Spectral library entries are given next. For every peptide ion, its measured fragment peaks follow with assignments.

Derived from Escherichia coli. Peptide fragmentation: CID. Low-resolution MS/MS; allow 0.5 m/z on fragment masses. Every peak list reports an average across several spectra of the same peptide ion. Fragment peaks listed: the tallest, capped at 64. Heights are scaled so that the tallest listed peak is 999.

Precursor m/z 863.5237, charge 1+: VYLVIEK
258.2 115
262.9 269
276.1 113 y2
277.2 115
330.5 194
331.1 359
375.5 259
376.0 930 b3
389.2 757 y3
390.2 197 y3 M+1
404.1 123
425.1 128
430.1 185
441.1 116
444.0 147
446.8 219
447.2 376 a4
459.6 120
461.1 316
474.9 865
475.2 999 b4
476.2 199 b4 M+1
487.0 278
488.2 612 y4
489.1 680
490.0 120
504.4 245
505.1 275
515.3 671
516.3 209
543.1 223
544.1 134
554.0 160
559.1 175
560.2 284 a5
573.2 174
586.1 273
587.3 126
588.1 618 b5
589.1 179 b5 M+1
590.2 209
600.8 198
601.3 353 y5
602.6 149
604.1 690
605.0 155
617.7 161
618.1 370
634.8 123
635.2 125
672.0 187
672.3 228
688.1 123
688.8 115
689.1 178
699.1 120
716.2 112
717.3 388 b6
735.6 431
843.0 140
844.3 537
844.8 319
845.2 546
846.4 320
Match confidence: 98%

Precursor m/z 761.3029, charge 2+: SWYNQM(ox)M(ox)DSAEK
246.2 97 a2
274.3 216 b2
275.3 38
347.2 75 y3
434.4 146 y4
437.2 134 b3
477.2 68 y8-H2O^2+
486.2 146 y8^2+
526.1 122
534.3 22 b4-NH3
543.2 63 y9^2+
549.3 119 y5
550.3 53 y5 M+1
587.4 49
593.0 244
597.3 28
624.8 919 y10^2+
626.1 188
630.4 73
643.4 55
644.3 84
647.3 65
650.4 35
660.6 48
662.1 141
679.6 178
680.2 53
680.7 40
688.5 55
696.3 283 y6
697.3 115 y6 M+1
700.4 53
706.1 44
717.5 136
718.4 141
721.2 316
725.5 84
729.3 341
732.4 33
734.9 77
826.3 69
843.4 575 y7
844.4 180 y7 M+1
955.2 51 b7-H2O
971.5 335 y8
972.3 118
1021.3 84
1068.3 86 y9-NH3
1069.5 111
1085.4 999 y9
1086.3 391 y9 M+1
1131.4 27
1175.4 48 b9
1231.3 81
1248.4 521 y10
1375.5 190 b11
Match confidence: 99%

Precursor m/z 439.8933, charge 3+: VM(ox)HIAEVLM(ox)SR
221.2 37
234.8 61
261.7 326 y4^2+
262.0 688 y2
270.6 265
284.5 194 b5^2+
311.1 156 y5^2+
311.7 42
335.1 171
336.4 63
340.1 73
345.3 104
348.4 38
349.3 341 b6^2+
350.0 65
366.7 119
376.9 83
384.7 329
385.9 123
398.8 872 b7^2+
399.7 62
405.7 68
409.2 988 y3
410.1 112 y3 M+1
410.8 115
412.7 259
413.4 159
418.5 218
422.3 64
423.0 116
426.1 111
427.8 236
455.6 137 b8^2+
458.3 57
459.4 43
470.3 209
496.8 118
497.7 51
506.6 88
522.1 999 y4
523.4 160
528.9 75 b9^2+
529.8 144
536.9 176
542.3 225
558.8 55
568.4 175 b5
569.2 89
598.2 180
608.4 33
609.7 195 y10^2+
621.3 434 y5
622.3 81 y5 M+1
623.8 34
697.2 686 b6
698.4 188
699.3 74
732.3 63 y6-H2O
733.2 74
750.4 406 y6
751.7 133
796.4 441 b7
797.4 137 b7 M+1
798.3 80
Match confidence: 99%

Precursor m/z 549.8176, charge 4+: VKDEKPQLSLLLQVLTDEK
213.1 47
298.3 85
326.2 202 b3-NH3
327.3 39
380.3 41
391.3 39 y3
407.7 57
417.0 43
443.0 55
447.1 85
455.6 149
458.1 46
465.2 45
486.8 45
492.2 207 y4
493.3 45 y4 M+1
494.5 47
498.3 218
501.4 40
506.1 62
514.5 50
516.4 50
519.0 64
563.5 40
568.9 54
569.9 139 b10^2+
587.2 44
602.5 90
604.0 85
605.3 419 y5
606.4 113 y5 M+1
617.3 55
626.5 999 b11^2+
627.4 149
633.4 121
634.4 97
635.5 56
636.9 61
683.0 520 b12^2+
683.9 67
686.4 46
693.5 91
694.5 48
695.2 48
704.4 299 y6
705.4 110 y6 M+1
718.3 106
731.8 42
740.5 47
747.1 799 b13^2+
748.0 147
754.4 132
755.5 91
758.4 39
773.4 607
774.4 185
781.7 42
794.5 42
796.8 290 b14^2+
797.6 67
809.5 40
825.4 112 b7
832.3 59 y7
833.5 40
Match confidence: 99%

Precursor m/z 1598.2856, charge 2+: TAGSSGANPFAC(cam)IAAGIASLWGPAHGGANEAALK
830.4 359 y9
831.4 116 y9 M+1
967.5 227 y10
1046.6 145
1135.5 343 y12
1136.7 154 y12 M+1
1174.6 141 y13-H2O
1175.6 121 y13-H2O M+1
1192.5 999 y13
1193.6 423 y13 M+1
1194.6 157
1275.8 361 y26^2+
1332.8 150 y27^2+
1333.4 127
1358.6 119 b15-H2O
1360.6 129 y14-H2O
1361.5 105 y14-H2O M+1
1378.7 773 y14
1379.7 422 y14 M+1
1380.7 162
1396.8 123 y29^2+
1397.6 120
1433.6 113 b16
1440.7 123
1484.2 132
1491.7 270 y15
1492.6 144 y15 M+1
1503.6 173
1504.6 125
1512.2 227
1512.6 510 y32^2+
1516.4 111
1525.8 157
1528.6 120 b17-H2O
1546.7 140 b17
1547.6 117 b17 M+1
1560.9 156
1561.8 118
1562.8 129
1571.9 164
1572.5 128
1575.8 107
1576.6 234
1577.5 266
1578.7 555 y16
1579.8 296 y16 M+1
1580.8 230
1581.1 166
1631.6 110
1632.8 100
1649.8 586 y17
1650.8 397 y17 M+1
1651.8 181
1762.9 152 y18
1764.0 113 y18 M+1
1819.9 635 y19
1820.9 437 y19 M+1
1822.0 232
1890.9 473 y20
1892.0 349 y20 M+1
1892.9 194
1962.1 523 y21
1963.1 409 y21 M+1
1964.1 226
Match confidence: 99%